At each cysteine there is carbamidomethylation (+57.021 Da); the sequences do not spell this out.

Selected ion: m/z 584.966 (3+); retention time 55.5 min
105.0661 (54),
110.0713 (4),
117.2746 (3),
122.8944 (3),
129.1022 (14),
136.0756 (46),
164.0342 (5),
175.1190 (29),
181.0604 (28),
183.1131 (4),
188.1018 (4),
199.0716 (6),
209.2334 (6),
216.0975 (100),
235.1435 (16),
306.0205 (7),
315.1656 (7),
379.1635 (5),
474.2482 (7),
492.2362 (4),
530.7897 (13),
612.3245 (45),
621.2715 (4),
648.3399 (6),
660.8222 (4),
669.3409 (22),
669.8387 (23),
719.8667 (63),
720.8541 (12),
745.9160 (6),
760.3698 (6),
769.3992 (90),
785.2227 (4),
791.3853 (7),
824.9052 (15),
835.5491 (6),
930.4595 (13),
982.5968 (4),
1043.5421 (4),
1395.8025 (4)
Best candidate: SQVTNYLGIEWMRR, secure, 99%
Chemical formula: C77H121N23O22S
Bond coverage: 8 of 13
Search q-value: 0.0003
Species: Homo sapiens
Neutral mass: 1751.876 Da
Order taken from the database: S1-Q2, G8-E10, W11-R13
Peak assignments:
105.0661 (54) = ?,
110.0713 (4) = ?,
117.2746 (3) = ?,
122.8944 (3) = ?,
129.1022 (14) = ?,
136.0756 (46) = Y immonium,
164.0342 (5) = ?,
175.1190 (29) = y1+,
181.0604 (28) = ?,
183.1131 (4) = ?,
188.1018 (4) = a2+,
199.0716 (6) = b2-NH3+,
209.2334 (6) = ?,
216.0975 (100) = b2+,
235.1435 (16) = ?,
306.0205 (7) = ?,
315.1656 (7) = b3+,
379.1635 (5) = internal TNY,
474.2482 (7) = y7++,
492.2362 (4) = ?,
530.7897 (13) = y8++,
612.3245 (45) = y9++,
621.2715 (4) = ?,
648.3399 (6) = y4+,
660.8222 (4) = ?,
669.3409 (22) = y10++,
669.8387 (23) = y10++ iso1,
719.8667 (63) = y11++,
720.8541 (12) = ?,
745.9160 (6) = ?,
760.3698 (6) = ?,
769.3992 (90) = y12++,
785.2227 (4) = ?,
791.3853 (7) = ?,
824.9052 (15) = ?,
835.5491 (6) = ?,
930.4595 (13) = y7-NH3+,
982.5968 (4) = ?,
1043.5421 (4) = y8-NH3+,
1395.8025 (4) = ?

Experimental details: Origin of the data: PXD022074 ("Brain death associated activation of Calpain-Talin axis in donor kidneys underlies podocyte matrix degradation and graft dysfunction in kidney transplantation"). Origin (species): Homo sapiens. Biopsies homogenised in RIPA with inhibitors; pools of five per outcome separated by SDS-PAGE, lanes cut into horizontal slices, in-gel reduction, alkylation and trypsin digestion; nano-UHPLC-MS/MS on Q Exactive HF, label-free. Experimental condition: run type: fraction series; material: kidney cortex biopsy, pooled; fraction: gel slice 14. Peptides were generated by digestion with trypsin. Instrument used: Q Exactive HF.